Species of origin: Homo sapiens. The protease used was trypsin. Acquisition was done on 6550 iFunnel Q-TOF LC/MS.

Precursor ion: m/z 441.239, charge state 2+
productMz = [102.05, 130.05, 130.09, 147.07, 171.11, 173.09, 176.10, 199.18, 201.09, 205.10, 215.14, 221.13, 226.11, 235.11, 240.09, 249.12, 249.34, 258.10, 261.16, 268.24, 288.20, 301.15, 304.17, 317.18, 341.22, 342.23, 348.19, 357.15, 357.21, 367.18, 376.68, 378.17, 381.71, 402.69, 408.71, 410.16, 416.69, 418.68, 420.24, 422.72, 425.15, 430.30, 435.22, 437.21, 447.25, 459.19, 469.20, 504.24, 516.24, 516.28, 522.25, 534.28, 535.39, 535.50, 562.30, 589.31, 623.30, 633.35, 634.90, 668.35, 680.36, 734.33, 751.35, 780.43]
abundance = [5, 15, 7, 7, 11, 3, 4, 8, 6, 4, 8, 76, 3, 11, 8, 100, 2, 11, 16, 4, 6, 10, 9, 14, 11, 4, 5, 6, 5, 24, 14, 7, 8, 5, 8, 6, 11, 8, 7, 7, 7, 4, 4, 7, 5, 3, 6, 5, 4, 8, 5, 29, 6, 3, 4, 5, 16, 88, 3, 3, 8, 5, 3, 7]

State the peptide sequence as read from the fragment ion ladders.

For the precursor at m/z 441.239 in charge state 2+, the neutral mass is 880.463 Da.

The y-ion series, read from the C-terminus, with a start of 19.018 (water plus a proton):
y2 261.16: +242.14 = a gap that could be E + L/I, or K + N
y? 447.25: +186.09 = a gap that could be W, or S + V
y? 534.28: +87.03 = S
y? 633.35: +99.07 = V
y? 780.43: +147.08 = F
From the last y ion to the whole peptide (MH+): 101.04 = T

b ions read from the N-terminal end; the starting point is a proton (1.007):
b2 249.12: +248.11 = a gap that could be F + T
b3 348.19: +99.07 = V
b4 435.22: +87.03 = S
b5 522.25: +87.03 = S
How far from the last b ion to MH+ minus water? 341.21 = a stretch of undetermined residues

Across the two ladders, b 522.25 to the complement of y 261.16: 99.07 = V

Combined: TFVSSV[242.14]. These steps give only the mass of each gap.

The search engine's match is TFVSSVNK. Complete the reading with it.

The gap of 242.14 is NK, calculated 242.138.
Peptide mass: 880.465 Da (calculated).

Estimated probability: 99%
Fragment matches:
- y2, 261.16
- y4, 447.25
- y5, 534.28
- y6, 633.35
- y6^2, 317.18
- y7, 780.43
- b2, 249.12
- b3, 348.19
- b4, 435.22
- b5, 522.25
- y1-NH3, 130.09
- y5-H2O, 516.28
- y7-H2O^2, 381.71
- b5-H2O, 504.24
- a2, 221.13